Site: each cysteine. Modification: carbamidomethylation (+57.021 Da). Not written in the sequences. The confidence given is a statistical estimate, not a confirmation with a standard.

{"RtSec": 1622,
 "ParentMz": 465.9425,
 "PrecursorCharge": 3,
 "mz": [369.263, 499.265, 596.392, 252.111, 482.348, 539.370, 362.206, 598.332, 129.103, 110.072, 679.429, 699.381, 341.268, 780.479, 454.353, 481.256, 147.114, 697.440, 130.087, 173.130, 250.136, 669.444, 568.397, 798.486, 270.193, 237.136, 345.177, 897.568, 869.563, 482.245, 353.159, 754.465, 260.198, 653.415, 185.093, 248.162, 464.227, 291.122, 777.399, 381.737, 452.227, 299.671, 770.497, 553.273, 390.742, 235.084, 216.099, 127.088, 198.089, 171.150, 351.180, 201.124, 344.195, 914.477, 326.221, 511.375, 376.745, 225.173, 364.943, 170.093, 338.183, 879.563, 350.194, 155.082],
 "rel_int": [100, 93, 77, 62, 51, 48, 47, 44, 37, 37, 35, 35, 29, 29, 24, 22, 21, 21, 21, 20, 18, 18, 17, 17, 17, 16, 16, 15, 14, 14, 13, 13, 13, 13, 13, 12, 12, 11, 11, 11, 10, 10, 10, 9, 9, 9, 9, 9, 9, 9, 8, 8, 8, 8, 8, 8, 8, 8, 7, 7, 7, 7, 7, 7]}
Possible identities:
1. RIVLGGTTVHNTK, 0.99
Modified residues: none; Formula: C60H106N20O18; Calculated mass: 1394.7994 Da; Mass error: +4.5 ppm; Explained intensity: 84%; Organism: Homo sapiens; Observed mass: 1394.806 Da; Order not fixed by the main ion series: R1-I2
Peak identities:
ion	m/z
imm H	110.072
b2-NH3++	127.088
y1-H2O	129.103
y1-NH3	130.087
y1	147.114
int TV-CO	173.130
int NT-H2O	198.089
int TV	201.124
int NT	216.099
int VH	237.136
y2	248.162
y4++	250.136
int HN	252.111
b2	270.193
y5++	299.671
int TVH	338.183
a3	341.268
y3-H2O	344.195
y3-NH3	345.177
y6++	350.194
int VHN	351.180
int HNT	353.159
y3	362.206
b3	369.263
b8-H2O++	390.742
int TVHN	452.227
a4	454.353
y4-H2O	481.256
b4	482.348
y4	499.265
a5	511.375
b5	539.370
a6	568.397
b6	596.392
y5	598.332
a7	669.444
b7-H2O	679.429
b7	697.440
y6	699.381
a8	770.497
b8-H2O	780.479
b8	798.486
y9	914.477

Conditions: Source organism: Homo sapiens. Precursor fragmentation: HCD.